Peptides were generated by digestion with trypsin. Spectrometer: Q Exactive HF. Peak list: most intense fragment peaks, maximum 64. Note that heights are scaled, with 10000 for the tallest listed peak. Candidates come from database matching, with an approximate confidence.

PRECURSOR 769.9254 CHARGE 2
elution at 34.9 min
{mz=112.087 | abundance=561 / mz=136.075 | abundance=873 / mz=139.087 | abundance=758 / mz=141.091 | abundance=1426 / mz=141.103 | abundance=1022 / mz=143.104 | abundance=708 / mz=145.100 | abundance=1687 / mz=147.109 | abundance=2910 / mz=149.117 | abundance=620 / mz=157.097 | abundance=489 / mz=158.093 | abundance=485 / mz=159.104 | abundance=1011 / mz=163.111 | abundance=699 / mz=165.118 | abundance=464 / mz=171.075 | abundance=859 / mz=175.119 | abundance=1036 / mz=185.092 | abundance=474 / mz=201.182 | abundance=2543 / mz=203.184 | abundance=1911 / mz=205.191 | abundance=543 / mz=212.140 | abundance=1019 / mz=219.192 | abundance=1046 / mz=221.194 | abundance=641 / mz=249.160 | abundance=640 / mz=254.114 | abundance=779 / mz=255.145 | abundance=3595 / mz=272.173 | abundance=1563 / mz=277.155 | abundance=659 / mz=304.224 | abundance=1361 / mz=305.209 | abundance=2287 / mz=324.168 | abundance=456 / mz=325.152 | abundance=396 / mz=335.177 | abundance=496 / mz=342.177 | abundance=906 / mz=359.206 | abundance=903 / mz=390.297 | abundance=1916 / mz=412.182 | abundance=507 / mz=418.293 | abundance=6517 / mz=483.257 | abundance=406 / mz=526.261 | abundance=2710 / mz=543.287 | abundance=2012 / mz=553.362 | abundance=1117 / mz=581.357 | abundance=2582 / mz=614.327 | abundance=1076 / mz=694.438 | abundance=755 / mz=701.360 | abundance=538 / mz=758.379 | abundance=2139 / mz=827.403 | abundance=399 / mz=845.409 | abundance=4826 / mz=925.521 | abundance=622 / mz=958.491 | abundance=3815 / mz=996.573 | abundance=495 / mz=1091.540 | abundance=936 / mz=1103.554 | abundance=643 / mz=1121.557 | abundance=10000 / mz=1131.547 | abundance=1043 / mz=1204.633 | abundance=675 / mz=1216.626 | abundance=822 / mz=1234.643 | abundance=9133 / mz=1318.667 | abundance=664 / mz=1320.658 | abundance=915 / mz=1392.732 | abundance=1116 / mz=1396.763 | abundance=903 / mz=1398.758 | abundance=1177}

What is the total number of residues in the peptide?
12 residues.

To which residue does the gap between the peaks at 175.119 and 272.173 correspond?
Here the gap is 97.054, a match for proline (P) with its residue mass of 97.053.

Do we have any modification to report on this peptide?
Yep: an iTRAQ 8-plex tag on the N-terminus.

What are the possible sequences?
(+304.21)-IYISGSAPSSPR 99%

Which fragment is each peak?
112.087 [immonium R-NH3], 136.075 [immonium Y], 157.097 [PS-CO internal], 158.093 [y1-NH3], 175.119 [y1], 185.092 [PS internal], 249.160 [YI-CO internal], 255.145 [y2-NH3], 272.173 [y2], 277.155 [YI internal], 342.177 [y3-NH3], 359.206 [y3], 390.297 [a1], 418.293 [b1], 526.261 [y5-NH3], 543.287 [y5], 553.362 [a2], 581.357 [b2], 614.327 [y6], 694.438 [b3], 701.360 [y7], 758.379 [y8], 827.403 [y9-H2O], 845.409 [y9], 925.521 [b6], 958.491 [y10], 996.573 [b7], 1103.554 [y11-H2O], 1121.557 [y11]

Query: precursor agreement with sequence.
theoretical_mz=769.9276; error=-2.9 ppm.

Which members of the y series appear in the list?
y1, y2, y3, y5, y6, y7, y8, y9, y10 and y11.

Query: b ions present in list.
b1, b2, b3, b6 and b7.